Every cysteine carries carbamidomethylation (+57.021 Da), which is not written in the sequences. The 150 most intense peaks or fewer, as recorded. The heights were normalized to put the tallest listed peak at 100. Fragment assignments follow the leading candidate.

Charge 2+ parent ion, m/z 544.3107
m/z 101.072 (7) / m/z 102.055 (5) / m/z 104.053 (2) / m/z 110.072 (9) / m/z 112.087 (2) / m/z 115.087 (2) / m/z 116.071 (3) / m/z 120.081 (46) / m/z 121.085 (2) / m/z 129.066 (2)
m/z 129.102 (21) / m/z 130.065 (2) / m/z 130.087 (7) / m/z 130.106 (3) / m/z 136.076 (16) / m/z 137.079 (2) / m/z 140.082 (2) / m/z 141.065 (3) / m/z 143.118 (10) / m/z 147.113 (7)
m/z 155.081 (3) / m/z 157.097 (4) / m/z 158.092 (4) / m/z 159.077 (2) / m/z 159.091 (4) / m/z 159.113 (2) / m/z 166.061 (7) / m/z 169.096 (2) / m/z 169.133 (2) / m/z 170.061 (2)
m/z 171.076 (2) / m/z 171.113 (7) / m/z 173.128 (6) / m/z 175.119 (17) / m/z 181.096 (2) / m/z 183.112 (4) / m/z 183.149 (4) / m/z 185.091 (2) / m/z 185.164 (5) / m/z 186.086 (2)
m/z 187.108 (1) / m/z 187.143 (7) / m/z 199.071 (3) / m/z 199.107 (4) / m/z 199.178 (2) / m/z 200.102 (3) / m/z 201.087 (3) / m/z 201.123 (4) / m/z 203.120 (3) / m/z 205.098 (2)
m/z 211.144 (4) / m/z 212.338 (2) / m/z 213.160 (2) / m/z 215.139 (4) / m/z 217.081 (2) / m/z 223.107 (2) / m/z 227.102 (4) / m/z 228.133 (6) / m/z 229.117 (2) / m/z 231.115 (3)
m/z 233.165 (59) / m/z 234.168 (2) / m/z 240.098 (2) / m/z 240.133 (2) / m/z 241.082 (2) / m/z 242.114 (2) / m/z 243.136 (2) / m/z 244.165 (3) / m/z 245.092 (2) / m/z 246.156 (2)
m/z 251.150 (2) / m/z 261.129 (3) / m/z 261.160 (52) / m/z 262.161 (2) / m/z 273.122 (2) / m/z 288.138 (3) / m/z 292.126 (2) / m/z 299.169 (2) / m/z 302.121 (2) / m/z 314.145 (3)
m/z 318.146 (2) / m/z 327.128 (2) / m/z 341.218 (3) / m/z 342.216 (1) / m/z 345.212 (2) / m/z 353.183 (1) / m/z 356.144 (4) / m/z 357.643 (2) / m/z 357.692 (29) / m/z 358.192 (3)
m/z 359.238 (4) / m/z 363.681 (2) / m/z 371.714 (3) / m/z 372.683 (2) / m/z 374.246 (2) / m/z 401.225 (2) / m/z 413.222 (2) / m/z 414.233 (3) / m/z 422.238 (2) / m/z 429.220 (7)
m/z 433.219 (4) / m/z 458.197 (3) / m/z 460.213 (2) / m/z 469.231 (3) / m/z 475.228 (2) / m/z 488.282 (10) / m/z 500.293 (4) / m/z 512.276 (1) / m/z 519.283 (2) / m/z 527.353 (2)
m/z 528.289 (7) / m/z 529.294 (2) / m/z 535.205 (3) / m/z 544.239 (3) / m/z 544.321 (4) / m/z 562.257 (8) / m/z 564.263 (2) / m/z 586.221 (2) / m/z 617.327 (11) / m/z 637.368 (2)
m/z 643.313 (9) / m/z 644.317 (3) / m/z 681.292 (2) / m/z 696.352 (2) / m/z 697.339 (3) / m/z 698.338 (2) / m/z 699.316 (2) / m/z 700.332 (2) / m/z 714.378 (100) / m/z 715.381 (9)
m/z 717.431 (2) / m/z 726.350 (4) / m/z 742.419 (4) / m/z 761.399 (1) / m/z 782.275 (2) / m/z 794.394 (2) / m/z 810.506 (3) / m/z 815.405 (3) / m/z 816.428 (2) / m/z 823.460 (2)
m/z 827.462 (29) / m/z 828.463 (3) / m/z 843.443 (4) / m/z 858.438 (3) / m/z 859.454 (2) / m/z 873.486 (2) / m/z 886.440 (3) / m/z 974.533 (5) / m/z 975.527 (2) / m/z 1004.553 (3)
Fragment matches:
- 175.119: y(1)
- 246.156: y(2)
- 359.238: y(3)
- 488.282: y(4)
- 617.327: y(5)
- 714.378: y(6)
- 357.692: y(6)^2
- 827.462: y(7)
- 414.233: y(7)^2
- 974.533: y(8)
- 261.160: b(2)
- 374.246: b(3)
- 158.092: y(1)-NH3
- 342.216: y(3)-NH3
- 233.165: a(2)
- 183.149: int LP-CO
- 199.107: int PE-CO
- 211.144: int LP
- 215.139: int EL-CO
- 227.102: int PE
- 243.136: int EL
- 356.144: int PEE
- 469.231: int LPEE
- 102.055: imm. E
- 112.087: imm. R-NH3
- 120.081: imm. F
- 121.085: imm. F iso1
- 234.168: a(2) iso1
- 262.161: b(2) iso1
- 358.192: y(6)^2 iso1
- 715.381: y(6) iso1
- 828.463: y(7) iso1
Likeliest peptide: LFLPEELAR
Est. probability: 0.99
Modifications: none; Calculated monoisotopic mass: 1086.6073 Da; Matched intensity: 53%; Protein match: Neuferricin (Cyb5d2, Q5SSH8); Measured neutral mass: 1086.607 Da; Order taken from the database: none

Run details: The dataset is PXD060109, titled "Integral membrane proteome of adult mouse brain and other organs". Species sampled: Mus musculus. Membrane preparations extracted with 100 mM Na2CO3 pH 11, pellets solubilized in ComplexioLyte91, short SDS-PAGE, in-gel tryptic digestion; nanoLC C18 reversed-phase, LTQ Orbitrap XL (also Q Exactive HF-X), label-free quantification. The sample: genotype: wild type; material: skeletal muscle; extract: integral membrane fraction (carbonate-extracted); time: adult. The peptides come from proteins digested with trypsin.